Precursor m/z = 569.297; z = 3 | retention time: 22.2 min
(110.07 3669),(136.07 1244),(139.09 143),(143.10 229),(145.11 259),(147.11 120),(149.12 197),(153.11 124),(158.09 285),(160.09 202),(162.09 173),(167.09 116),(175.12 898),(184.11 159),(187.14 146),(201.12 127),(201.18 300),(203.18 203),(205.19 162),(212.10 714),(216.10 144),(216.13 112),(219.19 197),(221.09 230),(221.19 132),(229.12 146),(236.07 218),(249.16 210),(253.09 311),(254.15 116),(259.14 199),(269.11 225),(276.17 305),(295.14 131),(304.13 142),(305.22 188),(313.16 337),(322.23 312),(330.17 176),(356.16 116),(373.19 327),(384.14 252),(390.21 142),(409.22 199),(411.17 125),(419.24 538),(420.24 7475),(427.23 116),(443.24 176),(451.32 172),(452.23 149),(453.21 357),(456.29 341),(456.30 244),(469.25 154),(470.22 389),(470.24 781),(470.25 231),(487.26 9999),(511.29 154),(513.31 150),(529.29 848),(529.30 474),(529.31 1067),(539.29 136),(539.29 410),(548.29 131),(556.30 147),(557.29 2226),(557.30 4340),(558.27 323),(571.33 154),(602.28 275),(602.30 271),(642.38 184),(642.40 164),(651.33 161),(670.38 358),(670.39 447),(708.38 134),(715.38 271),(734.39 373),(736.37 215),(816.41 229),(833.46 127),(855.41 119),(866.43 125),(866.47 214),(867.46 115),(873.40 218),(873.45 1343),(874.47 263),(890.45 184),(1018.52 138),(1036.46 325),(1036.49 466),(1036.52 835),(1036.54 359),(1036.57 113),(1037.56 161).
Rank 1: [iTRAQ8plex]-DHLYGTLDPNTR (confidence 0.99)
Modifications: an iTRAQ 8-plex tag on the N-terminus
Calculated mass: 1704.8738 Da
Intensity explained: 66%
Cleavages seen: 11 of 11
Taxon: Felis catus
Neutral mass: 1704.869 Da
Order not fixed by the main ion series: none
Annotated peaks:
y4: 487.26
b1: 420.24
b2: 557.30
H immonium: 110.07
y8: 873.45
Y immonium: 136.07
y1: 175.12
y9: 1036.52
y4-NH3: 470.24
int. PN: 212.10
a2: 529.30
b3: 670.39
b2-H2O: 539.29
y3-NH3: 373.19
y2: 276.17
y1-NH3: 158.09
y5: 602.28
y6: 715.38
int. YG: 221.09
y7: 816.41
y2-NH3: 259.14
b5: 890.45
a3: 642.38
int. PN-CO: 184.11
y4-H2O: 469.25
int. LD: 229.12
int. NT: 216.10
y3: 390.21
int. LD-CO: 201.12
b4: 833.46

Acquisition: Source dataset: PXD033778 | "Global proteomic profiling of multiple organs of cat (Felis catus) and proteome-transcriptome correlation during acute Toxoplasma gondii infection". Species sampled: Felis catus. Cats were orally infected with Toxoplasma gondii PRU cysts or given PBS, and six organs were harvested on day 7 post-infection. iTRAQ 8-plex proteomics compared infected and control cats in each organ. Sample details: time: 7 days post-infection. Digest: trypsin. The data come from TripleTOF 5600.